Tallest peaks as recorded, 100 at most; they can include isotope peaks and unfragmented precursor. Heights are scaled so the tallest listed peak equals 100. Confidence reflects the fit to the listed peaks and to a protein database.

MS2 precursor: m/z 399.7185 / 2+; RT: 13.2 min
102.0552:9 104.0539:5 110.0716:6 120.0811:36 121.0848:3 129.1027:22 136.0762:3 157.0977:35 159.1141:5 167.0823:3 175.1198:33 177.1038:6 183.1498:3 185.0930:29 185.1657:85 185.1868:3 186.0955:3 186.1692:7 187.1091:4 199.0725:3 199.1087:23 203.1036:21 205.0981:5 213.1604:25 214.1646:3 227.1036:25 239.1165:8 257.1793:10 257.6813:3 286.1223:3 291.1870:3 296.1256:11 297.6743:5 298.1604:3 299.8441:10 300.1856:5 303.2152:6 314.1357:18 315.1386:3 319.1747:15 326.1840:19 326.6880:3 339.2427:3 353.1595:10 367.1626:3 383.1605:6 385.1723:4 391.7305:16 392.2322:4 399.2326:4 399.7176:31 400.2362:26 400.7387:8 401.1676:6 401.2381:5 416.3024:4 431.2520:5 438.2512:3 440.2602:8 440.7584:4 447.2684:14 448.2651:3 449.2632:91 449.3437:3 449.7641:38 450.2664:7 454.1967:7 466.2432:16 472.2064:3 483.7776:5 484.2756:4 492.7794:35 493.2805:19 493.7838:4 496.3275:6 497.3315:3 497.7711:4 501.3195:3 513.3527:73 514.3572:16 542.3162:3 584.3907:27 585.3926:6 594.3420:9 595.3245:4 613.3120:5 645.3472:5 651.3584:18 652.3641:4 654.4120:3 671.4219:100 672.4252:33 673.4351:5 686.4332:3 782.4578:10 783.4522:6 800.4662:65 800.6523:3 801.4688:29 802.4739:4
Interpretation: FGFKSGR
Chance of being right: 90%
Lower-ranked matches: none found
Modifications: none; Error: +5.0 ppm; Share of listed intensity explained: 15%; Bond coverage: 5 of 6; Protein match: NADH-FMN oxidoreductase RutF, flavin reductase (DIM6/NTAB) family (SAMN02745219_01641, A0A1M6G5Z1); Position in protein: 79-85; Residues whose order the peaks leave open: S5-G6
Peak annotations: 175.12 = y1, 319.17 = y3, 447.27 = y4, 594.34 = y5, 297.67 = y5^2+, 651.36 = y6, 326.18 = y6^2+, 205.10 = b2, 177.10 = a2, 399.72 = prec^2+, 120.08 = imm. F, 121.08 = imm. F isotope, 326.69 = y6^2+ isotope, 652.36 = y6 isotope

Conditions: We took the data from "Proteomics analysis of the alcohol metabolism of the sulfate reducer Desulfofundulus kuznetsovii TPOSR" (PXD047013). Organism: Desulfofundulus sp. TPOSR. Experimental condition: strain: TPOSR (DSM 110707); genome: GCF_011393055.1; material: cells; treatment: lactate (20 mM) as electron donor; time: mid-exponential phase. The protein sample was treated with trypsin for digestion. Fragmentation: HCD; instrument: Orbitrap Exploris 480.